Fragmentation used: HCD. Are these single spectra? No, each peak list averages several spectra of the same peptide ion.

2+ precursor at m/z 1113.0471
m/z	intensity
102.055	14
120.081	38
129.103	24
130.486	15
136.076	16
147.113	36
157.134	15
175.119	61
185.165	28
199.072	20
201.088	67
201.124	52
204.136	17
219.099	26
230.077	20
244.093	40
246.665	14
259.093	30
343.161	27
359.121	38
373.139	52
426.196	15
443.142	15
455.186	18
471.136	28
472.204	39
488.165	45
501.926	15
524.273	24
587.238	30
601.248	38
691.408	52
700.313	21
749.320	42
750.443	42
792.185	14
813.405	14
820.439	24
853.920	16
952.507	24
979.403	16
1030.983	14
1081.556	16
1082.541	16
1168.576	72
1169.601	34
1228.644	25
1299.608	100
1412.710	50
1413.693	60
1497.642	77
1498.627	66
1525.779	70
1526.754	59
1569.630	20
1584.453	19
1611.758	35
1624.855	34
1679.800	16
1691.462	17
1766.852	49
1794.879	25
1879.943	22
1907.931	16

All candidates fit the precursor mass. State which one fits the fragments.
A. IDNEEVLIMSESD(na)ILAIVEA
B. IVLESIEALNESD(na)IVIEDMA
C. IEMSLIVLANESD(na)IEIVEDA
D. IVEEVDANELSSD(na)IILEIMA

A, which is IDNEEVLIMSESD(na)ILAIVEA. Tally of matched b and y ions: 16 for A, 0 for B, 1 for C and 0 for D.

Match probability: 0.99
Interpreted peaks: 219.099 (y2); 952.507 (y9); 1081.556 (y10); 1168.576 (y11); 1299.608 (y12); 1412.710 (y13); 1525.779 (y14); 1624.855 (y15); 343.161 (b3); 472.204 (b4); 601.248 (b5); 700.313 (b6); 813.405 (b7); 1497.642 (b13); 1794.879 (b16); 1907.931 (b17); 201.088 (y2-H2O); 455.186 (b4-NH3); 201.124 (a2); 1766.852 (a16); 1879.943 (a17); 359.121 (internal-DNE); 373.139 (internal-NEE); 488.165 (internal-DNEE); 102.055 (immonium E); 1413.693 (y13 isotope); 1498.627 (b13 isotope)